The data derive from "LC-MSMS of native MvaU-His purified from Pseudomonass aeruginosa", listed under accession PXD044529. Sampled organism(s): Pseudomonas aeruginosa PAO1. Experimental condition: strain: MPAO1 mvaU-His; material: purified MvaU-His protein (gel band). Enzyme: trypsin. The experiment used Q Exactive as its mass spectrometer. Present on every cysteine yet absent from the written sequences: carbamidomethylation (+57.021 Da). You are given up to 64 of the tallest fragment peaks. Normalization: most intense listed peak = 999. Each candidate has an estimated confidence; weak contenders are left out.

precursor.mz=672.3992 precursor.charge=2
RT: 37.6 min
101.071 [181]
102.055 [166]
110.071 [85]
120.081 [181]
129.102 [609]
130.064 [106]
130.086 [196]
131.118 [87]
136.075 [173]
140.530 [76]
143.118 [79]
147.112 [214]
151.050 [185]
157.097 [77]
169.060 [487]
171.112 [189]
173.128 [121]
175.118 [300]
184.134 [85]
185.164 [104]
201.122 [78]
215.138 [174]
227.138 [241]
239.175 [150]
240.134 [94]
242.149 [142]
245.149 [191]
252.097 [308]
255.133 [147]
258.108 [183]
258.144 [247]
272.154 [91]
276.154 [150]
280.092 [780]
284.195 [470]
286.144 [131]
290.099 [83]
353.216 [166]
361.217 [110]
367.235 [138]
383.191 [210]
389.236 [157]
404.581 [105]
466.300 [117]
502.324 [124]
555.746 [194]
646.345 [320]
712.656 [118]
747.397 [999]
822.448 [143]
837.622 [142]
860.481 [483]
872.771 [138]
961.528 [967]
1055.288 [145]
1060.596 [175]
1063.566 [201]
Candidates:
1. LGLVTITGVEVSR: confident
Modifications: none
Calculated monoisotopic mass: 1342.7820 Da
Error: +1.4 ppm
Matched intensity: 38%
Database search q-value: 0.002
Neutral mass: 1342.784 Da
Assignments:
y1 175.118
y3 361.217
y6 646.345
y7 747.397
y8 860.481
y9 961.528
y10 1060.596
b2 171.112
b3 284.195
b5-H2O 466.300
a2 143.118
int TGV-H2O 240.134
int TGV 258.144
Imm-E 102.055